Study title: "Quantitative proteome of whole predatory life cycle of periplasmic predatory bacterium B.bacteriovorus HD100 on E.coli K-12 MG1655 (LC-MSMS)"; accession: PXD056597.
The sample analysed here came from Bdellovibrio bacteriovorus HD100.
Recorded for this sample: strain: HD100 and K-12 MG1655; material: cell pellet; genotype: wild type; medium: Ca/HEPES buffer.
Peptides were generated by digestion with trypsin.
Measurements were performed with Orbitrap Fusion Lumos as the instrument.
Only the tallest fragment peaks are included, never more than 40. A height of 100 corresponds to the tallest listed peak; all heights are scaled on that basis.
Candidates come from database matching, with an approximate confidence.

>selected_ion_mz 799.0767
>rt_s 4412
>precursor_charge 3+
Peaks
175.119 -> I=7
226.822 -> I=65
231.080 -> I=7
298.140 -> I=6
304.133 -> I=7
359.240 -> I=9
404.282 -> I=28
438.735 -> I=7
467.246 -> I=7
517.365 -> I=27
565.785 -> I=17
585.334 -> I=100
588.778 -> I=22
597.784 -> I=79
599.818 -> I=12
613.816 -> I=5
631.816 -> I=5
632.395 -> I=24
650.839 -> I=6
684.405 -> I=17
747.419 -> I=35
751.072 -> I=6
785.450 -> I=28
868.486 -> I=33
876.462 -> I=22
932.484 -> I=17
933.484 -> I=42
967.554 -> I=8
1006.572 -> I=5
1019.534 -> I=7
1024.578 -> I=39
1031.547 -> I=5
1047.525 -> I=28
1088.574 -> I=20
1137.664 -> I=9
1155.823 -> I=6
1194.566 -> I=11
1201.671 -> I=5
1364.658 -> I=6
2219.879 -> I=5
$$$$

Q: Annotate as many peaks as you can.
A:
  175.119 y1
  298.140 internal PEA
  304.133 internal GVM[+15.9949]
  359.240 y3
  404.282 b1
  517.365 b2
  585.334 y5
  632.395 b3
  684.405 y6
  747.419 b4
  785.450 y7
  868.486 y8-CH4SO
  876.462 b5
  932.484 y8
  933.484 b6
  967.554 y9-CH4SO
  1019.534 a7
  1024.578 y10-CH4SO
  1031.547 y9
  1047.525 b7
  1088.574 y10
  1137.664 y11-CH4SO
  1194.566 b8
  1201.671 y11
  1364.658 b10

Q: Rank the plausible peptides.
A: [+304.2071]-VIDDEGNM[+15.9949]LGVM[+15.9949]TVPEALR
P(correct): 0.99
Not ruled out: none